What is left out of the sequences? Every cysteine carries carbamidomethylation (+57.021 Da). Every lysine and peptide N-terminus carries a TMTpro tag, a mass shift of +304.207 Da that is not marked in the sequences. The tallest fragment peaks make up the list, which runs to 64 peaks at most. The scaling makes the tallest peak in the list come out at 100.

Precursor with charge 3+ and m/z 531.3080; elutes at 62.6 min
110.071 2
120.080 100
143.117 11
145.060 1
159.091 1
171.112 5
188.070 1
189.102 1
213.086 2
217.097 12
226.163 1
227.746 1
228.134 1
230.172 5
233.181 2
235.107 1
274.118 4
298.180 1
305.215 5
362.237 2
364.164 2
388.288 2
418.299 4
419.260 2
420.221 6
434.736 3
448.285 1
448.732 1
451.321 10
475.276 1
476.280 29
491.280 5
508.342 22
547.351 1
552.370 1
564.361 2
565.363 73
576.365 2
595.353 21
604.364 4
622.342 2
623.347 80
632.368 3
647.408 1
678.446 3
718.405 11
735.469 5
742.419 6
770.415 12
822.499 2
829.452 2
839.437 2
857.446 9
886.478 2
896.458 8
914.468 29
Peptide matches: {"GGGFFSGLGGK": "almost certain"}
Chemical formula: C61[13C]14H116N14[15N]4O19; Calculated monoisotopic mass: 1590.9015 Da; Precursor error: +0.4 ppm; Matched intensity: 87%; Bonds covered: 10 of 10; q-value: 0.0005; Source protein: Nuclear pore complex protein Nup214 (NUP214, P35658); Residues: 1882-1892; Taxon: Homo sapiens
Assignments: 120.08 immonium F, 143.12 int GL-CO, 145.06 int SG, 171.11 int GL, 217.10 int FS-H2O, 226.16 y1++, 228.13 int GLG, 235.11 int FS, 305.22 intact tag, 362.24 b1+, 419.26 b2+, 448.29 a3+, 451.32 y1+, 476.28 b3+, 508.34 y2+, 547.35 y3-H2O+, 565.36 y3+, 595.35 a4+, 623.35 b4+, 678.45 y4+, 735.47 y5+, 742.42 a5+, 770.42 b5+, 822.50 y6+, 829.45 a6+, 839.44 b6-H2O+, 857.45 b6+, 886.48 a7+, 896.46 b7-H2O+, 914.47 b7+

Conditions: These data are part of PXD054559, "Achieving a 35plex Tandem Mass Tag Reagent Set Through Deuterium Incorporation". The sample was obtained from Homo sapiens. Recorded for this sample: material: cells. Digestion protease: trypsin. The fragmentation method was HCD.